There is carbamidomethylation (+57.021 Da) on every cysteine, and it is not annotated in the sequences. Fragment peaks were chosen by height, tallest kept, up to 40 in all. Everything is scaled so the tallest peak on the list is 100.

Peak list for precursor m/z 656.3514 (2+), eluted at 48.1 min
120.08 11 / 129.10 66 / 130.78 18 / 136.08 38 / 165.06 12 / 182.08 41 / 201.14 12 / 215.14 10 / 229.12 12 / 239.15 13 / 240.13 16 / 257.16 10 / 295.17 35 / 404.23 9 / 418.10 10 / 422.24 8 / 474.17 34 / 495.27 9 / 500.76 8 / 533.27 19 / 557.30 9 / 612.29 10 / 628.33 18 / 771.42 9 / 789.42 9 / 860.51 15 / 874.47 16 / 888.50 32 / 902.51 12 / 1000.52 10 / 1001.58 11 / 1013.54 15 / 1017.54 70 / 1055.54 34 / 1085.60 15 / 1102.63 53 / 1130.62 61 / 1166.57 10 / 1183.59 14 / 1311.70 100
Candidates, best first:
1. KQFEKQVELY, probability 0.99
PTMs: none; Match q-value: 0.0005; Source protein: Cytoplasmic dynein 1 heavy chain 1 (DYNC1H1, Q14204); Position in protein: 1181-1190; Precursor neutral mass: 1310.688 Da; Stretches of unproven order: K5-Q6
Fragment annotation: 120.08 imm F; 136.08 imm Y; 182.08 y1; 229.12 VE internal; 239.15 b2-H2O; 240.13 b2-NH3; 257.16 b2; 295.17 y2; 404.23 b3; 500.76 b8-NH3(2+); 533.27 b4; 557.30 b9-NH3(2+); 771.42 b6-H2O; 789.42 b6; 888.50 b7; 1000.52 b8-NH3; 1017.54 b8; 1055.54 y8; 1102.63 a9; 1130.62 b9; 1166.57 y9-NH3; 1183.59 y9; 1311.70 precursor

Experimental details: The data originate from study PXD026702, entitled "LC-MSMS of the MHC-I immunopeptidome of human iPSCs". Taxonomy: Homo sapiens. Measurement was carried out with no protease digestion. MS instrument: Q Exactive HF.